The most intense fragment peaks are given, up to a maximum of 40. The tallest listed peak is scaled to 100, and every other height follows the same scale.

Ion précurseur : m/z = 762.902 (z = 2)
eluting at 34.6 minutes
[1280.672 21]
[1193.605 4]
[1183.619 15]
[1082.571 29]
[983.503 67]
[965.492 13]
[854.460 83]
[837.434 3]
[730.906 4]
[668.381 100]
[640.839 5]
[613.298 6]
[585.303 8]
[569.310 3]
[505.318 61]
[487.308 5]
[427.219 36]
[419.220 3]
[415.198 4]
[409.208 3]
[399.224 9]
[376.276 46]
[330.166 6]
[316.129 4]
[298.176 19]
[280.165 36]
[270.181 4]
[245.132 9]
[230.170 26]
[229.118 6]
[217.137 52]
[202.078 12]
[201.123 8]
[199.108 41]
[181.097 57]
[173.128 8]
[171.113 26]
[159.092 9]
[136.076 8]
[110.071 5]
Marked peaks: 376.276 is y1, 505.318 is y2, 668.381 is y3, 854.460 is y4, 983.503 is y5, 1082.571 is y6, 1183.619 is y7, 1280.672 is y8, 640.839 is y8^2, 245.132 is b2, 487.308 is y2-H2O, 837.434 is y4-NH3, 965.492 is y5-H2O, 217.137 is a2, 171.113 is internal-PT-CO, 173.128 is internal-TV-CO, 181.097 is internal-PT-H2O, 199.108 is internal-PT, 201.123 is internal-TV, 229.118 is internal-VE, 280.165 is internal-PTV-H2O, 298.176 is internal-PTV, 316.129 is internal-EW, 330.166 is internal-TVE, 415.198 is internal-VEW, 427.219 is internal-PTVE, 613.298 is internal-PTVEW, 136.076 is imm(Y), 159.092 is imm(W), 230.170 is whole tag
Best candidate: MIPTVEWYEK(+229.16) (confident)
Mods: a TMT 6/10/11-plex tag on K10; Formula: C69[13C]4H110N13[15N]O19S; Matched intensity: 94%; Cleavages seen: 8 of 9; Order not shown by the fragments: M1-I2

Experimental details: Biological source: Chryseobacterium sp. P567. Sample details: strain: WX1; material: cells; time: 24 h; medium: doxycycline degradation medium. Enzyme: trypsin. Data were collected with HCD fragmentation on Orbitrap Exploris 480.